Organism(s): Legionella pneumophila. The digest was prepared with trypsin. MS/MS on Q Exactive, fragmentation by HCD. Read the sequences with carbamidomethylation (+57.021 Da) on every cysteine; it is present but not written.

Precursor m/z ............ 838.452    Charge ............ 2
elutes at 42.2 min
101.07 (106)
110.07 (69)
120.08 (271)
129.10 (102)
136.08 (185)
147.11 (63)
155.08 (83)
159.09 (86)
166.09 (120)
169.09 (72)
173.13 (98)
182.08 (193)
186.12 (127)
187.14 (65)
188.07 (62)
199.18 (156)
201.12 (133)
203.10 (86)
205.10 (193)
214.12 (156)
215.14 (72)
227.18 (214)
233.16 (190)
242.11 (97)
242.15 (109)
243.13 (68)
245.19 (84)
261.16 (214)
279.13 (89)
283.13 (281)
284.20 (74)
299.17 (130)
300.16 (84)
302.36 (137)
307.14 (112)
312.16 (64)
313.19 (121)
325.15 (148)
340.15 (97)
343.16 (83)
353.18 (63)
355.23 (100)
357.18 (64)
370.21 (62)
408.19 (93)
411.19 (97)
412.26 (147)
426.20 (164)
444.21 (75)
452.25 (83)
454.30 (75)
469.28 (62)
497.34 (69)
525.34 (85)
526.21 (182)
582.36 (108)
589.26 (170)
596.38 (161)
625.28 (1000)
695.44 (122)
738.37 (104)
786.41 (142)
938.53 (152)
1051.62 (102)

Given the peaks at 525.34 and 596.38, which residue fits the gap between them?
The interval measures 71.04 and matches alanine (A), residue mass 71.04.

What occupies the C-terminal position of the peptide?
Tyrosine, written Y.

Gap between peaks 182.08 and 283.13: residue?
Delta = 101.05; match: threonine (T) (residue mass 101.05).

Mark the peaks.
y1 182.08, y2 283.13, y6 625.28, y7 738.37, b2 227.18, b3 355.23, b4 412.26, b5 525.34, b6 596.38, b7 695.44, b10 938.53, b11 1051.62, a2 199.18, a5 497.34, int. VGG 214.12, int. PGS 242.11, int. GLA 242.15, int. LAV 284.20, int. IQG 299.17, int. GEL 300.16, int. VGGE 343.16, int. GGEL 357.18, int. QGLA 370.21, int. PGSTT 444.21, imm(Q) 101.07, imm(Y) 136.08

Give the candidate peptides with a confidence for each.
LIQGLAVGGELPGSTTY
How sure: very strong
Other possibilities: none in contention